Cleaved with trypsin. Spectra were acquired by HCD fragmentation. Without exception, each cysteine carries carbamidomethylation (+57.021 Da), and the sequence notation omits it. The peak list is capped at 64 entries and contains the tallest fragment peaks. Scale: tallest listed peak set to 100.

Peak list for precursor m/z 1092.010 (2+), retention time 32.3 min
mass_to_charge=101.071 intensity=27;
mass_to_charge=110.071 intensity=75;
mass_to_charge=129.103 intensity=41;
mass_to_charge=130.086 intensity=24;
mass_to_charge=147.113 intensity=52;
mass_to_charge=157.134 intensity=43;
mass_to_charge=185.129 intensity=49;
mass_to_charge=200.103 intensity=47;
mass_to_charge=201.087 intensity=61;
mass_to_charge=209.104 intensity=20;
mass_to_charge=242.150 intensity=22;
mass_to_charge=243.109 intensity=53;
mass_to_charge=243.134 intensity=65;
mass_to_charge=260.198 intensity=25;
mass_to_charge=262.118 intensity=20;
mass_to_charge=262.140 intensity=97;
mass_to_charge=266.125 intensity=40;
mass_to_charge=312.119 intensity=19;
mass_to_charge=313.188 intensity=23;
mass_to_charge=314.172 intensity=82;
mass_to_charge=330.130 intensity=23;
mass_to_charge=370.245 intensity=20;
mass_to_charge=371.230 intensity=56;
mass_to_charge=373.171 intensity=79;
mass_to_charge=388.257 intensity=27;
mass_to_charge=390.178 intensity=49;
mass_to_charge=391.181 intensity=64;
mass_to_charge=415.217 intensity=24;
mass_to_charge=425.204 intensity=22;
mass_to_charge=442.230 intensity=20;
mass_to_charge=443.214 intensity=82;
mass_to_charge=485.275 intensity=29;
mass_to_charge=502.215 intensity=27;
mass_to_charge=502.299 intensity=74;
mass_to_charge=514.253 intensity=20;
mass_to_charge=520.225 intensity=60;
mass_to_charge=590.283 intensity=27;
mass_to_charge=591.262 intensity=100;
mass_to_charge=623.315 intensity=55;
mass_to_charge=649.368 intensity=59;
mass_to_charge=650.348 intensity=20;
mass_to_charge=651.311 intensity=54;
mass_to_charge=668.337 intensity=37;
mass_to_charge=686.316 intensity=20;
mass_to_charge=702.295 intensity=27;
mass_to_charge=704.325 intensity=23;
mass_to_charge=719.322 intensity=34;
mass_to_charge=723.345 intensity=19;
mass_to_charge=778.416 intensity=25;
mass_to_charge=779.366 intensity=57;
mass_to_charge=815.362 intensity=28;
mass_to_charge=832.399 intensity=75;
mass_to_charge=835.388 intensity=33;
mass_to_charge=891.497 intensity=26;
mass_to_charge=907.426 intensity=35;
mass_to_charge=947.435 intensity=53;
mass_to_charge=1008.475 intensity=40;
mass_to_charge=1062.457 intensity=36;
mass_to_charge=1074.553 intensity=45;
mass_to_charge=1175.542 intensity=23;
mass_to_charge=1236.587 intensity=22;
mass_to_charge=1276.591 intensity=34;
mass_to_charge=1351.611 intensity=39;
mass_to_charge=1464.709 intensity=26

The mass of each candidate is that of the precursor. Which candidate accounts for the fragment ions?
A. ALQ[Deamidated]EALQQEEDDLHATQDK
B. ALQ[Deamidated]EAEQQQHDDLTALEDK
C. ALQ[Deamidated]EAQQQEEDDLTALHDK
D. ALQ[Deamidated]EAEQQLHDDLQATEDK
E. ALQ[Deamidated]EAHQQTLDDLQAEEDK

Select E (ALQ[Deamidated]EAHQQTLDDLQAEEDK). Matches among the b and y ions: 7 for A, 8 for B, 7 for C, 8 for D and 23 for E.

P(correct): 99%
Peaks accounted for:
  147.113 y(1)
  262.140 y(2)
  391.181 y(3)
  520.225 y(4)
  591.262 y(5)
  719.322 y(6)
  832.399 y(7)
  947.435 y(8)
  1062.457 y(9)
  1175.542 y(10)
  1276.591 y(11)
  835.388 y(14)²⁺
  185.129 b(2)
  314.172 b(3)
  443.214 b(4)
  514.253 b(5)
  651.311 b(6)
  779.366 b(7)
  907.426 b(8)
  1008.475 b(9)
  1236.587 b(11)
  1351.611 b(12)
  1464.709 b(13)
  129.103 y(1)-H2O
  130.086 y(1)-NH3
  373.171 y(3)-H2O
  502.215 y(4)-H2O
  702.295 y(6)-NH3
  425.204 b(4)-H2O
  157.134 a(2)
  415.217 a(4)
  623.315 a(6)
  200.103 internal-QA
  201.087 internal-EA
  209.104 internal-AH
  242.150 internal-LQ
  243.134 internal-LQ[Deamidated]
  266.125 internal-HQ
  312.119 internal-Q[Deamidated]EA-H2O
  313.188 internal-LQA
  330.130 internal-Q[Deamidated]EA
  442.230 internal-LQAE
  101.071 immonium Q
  110.071 immonium H